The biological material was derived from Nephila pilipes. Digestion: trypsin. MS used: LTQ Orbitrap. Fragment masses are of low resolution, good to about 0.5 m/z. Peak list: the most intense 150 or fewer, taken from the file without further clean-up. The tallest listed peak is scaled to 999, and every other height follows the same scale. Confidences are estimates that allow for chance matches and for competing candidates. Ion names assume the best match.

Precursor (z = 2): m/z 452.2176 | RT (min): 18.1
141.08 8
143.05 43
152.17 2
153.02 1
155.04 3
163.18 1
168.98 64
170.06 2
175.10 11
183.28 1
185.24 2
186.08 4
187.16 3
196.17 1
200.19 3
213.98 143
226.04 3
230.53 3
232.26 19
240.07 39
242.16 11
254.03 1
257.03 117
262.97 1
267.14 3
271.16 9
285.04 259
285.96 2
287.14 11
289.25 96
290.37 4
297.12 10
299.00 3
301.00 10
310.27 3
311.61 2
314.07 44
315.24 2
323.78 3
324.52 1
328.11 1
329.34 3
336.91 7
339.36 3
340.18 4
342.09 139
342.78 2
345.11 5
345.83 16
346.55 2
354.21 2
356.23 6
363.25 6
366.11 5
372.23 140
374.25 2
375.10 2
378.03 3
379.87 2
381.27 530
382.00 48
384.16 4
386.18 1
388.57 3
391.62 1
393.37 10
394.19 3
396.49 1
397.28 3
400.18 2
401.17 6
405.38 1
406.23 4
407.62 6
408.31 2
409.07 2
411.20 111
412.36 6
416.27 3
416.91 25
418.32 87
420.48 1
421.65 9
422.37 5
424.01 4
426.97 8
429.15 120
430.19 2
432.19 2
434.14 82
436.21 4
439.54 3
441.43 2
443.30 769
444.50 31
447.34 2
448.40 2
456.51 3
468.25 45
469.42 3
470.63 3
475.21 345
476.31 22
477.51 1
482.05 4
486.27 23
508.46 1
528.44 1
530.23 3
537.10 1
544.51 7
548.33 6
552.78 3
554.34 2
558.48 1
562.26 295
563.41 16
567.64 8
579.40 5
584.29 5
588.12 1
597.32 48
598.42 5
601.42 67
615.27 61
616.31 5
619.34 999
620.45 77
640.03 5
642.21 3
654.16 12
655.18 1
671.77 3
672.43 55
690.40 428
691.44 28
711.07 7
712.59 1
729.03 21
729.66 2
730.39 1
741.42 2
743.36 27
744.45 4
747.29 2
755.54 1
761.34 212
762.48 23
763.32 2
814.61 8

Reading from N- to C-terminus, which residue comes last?
Arginine [R].

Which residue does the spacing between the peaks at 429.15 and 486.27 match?
The peaks are 57.12 apart, matching glycine (G) with residue mass 57.02.

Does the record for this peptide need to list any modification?
No, there is none to report.

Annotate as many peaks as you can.
289.25: y3, 418.32: y4, 475.21: y5, 562.26: y6, 619.34: y7, 690.40: y8, 761.34: y9, 381.27: y9 2+, 416.91: y10 2+, 143.05: b2, 213.98: b3, 285.04: b4, 342.09: b5, 429.15: b6, 486.27: b7, 615.27: b8, 601.42: y7-H2O, 743.36: y9-H2O, 372.23: y9-H2O 2+, 411.20: b6-H2O, 468.25: b7-H2O, 597.32: b8-H2O, 257.03: a4, 443.30: precursor-H2O 2+, 412.36: b6-H2O 13C, 430.19: b6 13C, 469.42: b7-H2O 13C, 476.31: y5 13C, 563.41: y6 13C, 598.42: b8-H2O 13C, 616.31: b8 13C, 620.45: y7 13C, 691.44: y8 13C, 744.45: y9-H2O 13C, 762.48: y9 13C

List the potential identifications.
AAAAGSGEGGR
Conf.: near certain, 99%
Close rivals: none found

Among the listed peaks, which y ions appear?
y3, y4, y5, y6, y7, y8, y9 and y10.

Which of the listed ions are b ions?
b2, b3, b4, b5, b6, b7 and b8.

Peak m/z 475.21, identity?
At m/z 475.21: y5, corresponding to the last 5 residues (GEGGR), charge 1+.

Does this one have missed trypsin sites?
Count: 0.